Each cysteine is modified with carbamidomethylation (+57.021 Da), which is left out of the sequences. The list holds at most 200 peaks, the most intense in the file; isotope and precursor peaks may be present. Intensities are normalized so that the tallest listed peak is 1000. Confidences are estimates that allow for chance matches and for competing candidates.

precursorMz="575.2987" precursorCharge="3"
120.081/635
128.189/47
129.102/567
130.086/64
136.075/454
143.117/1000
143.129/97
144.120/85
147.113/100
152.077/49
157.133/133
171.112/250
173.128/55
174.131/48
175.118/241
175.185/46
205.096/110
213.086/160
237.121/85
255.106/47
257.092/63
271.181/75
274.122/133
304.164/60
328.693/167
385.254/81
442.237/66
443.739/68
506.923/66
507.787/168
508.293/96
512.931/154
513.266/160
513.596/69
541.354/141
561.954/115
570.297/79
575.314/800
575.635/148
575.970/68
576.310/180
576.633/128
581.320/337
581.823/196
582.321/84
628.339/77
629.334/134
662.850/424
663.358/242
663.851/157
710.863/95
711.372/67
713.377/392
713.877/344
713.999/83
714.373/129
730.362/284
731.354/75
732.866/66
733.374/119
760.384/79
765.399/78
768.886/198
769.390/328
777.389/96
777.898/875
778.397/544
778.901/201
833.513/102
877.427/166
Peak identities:
immonium F: 120.081
y(1)-H2O: 129.102
y(1)-NH3: 130.086
immonium Y: 136.075
y(1): 147.113
b(2): 205.096
b(3): 304.164
y(9)++: 507.787
y(9)++ isotope: 508.293
y(11)++: 629.334
y(12)++: 710.863
Candidate: FGVYNEFGAHKDVLK
Chance of being right: 90%
Theoretical neutral mass: 1722.8730 Da | Precursor error: +0.8 ppm | Intensity explained: 19% | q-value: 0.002

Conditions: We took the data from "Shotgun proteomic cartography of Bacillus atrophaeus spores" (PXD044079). The sample material stems from Bacillus atrophaeus ATCC 9372. Recorded for this sample: strain: ATCC 9372; material: spores; extract: SDS-PAGE single band, trypsin digest. The digesting enzyme was trypsin. Recorded on Q Exactive HF.